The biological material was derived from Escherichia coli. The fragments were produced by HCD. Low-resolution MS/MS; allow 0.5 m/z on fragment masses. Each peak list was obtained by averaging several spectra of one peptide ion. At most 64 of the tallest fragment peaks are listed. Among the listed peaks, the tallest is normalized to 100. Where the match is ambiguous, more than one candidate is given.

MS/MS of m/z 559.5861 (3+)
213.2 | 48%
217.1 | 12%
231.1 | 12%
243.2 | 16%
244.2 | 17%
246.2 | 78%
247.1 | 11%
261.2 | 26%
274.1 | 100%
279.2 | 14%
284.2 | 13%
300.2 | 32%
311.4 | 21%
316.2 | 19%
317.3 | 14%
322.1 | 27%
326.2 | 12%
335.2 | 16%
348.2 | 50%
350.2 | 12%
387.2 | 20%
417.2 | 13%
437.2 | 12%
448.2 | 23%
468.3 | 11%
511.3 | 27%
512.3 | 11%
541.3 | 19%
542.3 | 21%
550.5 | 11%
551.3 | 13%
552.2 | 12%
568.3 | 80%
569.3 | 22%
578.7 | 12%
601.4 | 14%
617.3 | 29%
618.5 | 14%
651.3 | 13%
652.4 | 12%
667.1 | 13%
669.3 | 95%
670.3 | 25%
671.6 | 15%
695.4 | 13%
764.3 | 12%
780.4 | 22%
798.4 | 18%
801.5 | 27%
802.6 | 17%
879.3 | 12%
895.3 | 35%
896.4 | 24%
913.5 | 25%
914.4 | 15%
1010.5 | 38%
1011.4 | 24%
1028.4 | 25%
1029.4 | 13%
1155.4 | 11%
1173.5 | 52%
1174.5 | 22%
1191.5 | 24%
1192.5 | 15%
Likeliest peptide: LVSWYDN[Deamidated]ETGYSNK (confidence 0.99)
PTMs: deamidation on N7; Monoisotopic mass: 1675.7366 Da; Backbone bonds with an ion: 11 of 13; Protein match: Glyceraldehyde-3-phosphate dehydrogenase A (gapA, P0A9B2); Residues: 308-321; Species: Escherichia coli
Annotated peaks: 669.3 -> y6, 568.3 -> y5, 348.2 -> y3, 213.2 -> b2, 300.2 -> b3, 511.3 -> y4, 261.2 -> y2, 670.3 -> y6 13C, 1028.4 -> y9, 913.5 -> y8, 1191.5 -> y10, 569.3 -> y5 13C, 780.4 -> y7-18, 798.4 -> y7, 335.2 -> y6(2+), 243.2 -> y2-18, 914.4 -> y8 13C, 1192.5 -> y10 13C, 1029.4 -> y9 13C, 551.3 -> y5-17, 764.3 -> b6, 879.3 -> b7, 468.3 -> b4-18, 512.3 -> y4 13C